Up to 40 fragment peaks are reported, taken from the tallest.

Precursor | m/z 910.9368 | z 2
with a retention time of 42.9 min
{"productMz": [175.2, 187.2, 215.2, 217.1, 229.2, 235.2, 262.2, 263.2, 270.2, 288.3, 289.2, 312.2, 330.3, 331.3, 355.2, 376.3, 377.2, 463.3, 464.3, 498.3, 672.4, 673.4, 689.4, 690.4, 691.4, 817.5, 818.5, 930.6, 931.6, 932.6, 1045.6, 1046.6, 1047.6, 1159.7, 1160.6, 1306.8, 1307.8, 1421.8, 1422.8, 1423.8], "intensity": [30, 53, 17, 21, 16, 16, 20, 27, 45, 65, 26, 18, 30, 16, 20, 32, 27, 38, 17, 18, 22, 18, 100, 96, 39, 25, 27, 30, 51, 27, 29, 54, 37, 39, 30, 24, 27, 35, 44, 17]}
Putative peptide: ADTIDFLDLQPESSNR (secure)
Molecular formula: C77H121N21O30 | Error: +0.1 ppm | Matched intensity: 39% | From protein: Titin (LOC724192, A0A7M7FXL2) | Location: 1054-1069 | Organism: Apis mellifera | Order taken from the database: A1-D2, I4-L7, P11-E12
Fragment ions: 175.2 -> y(1); 289.2 -> y(2); 376.3 -> y(3); 463.3 -> y(4); 689.4 -> y(6); 817.5 -> y(7); 930.6 -> y(8); 1045.6 -> y(9); 187.2 -> b(2); 288.3 -> b(3); 672.4 -> y(6)-NH3; 270.2 -> b(3)-H2O; 498.3 -> b(5)-H2O

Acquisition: The sample derives from Apis mellifera. Experimental condition: material: hemocytes; extract: cell-surface tryptic shaving peptides. The protease here was trypsin. Acquired on Orbitrap Exploris 240 with HCD. Low-resolution MS/MS; allow 0.5 m/z on fragment masses.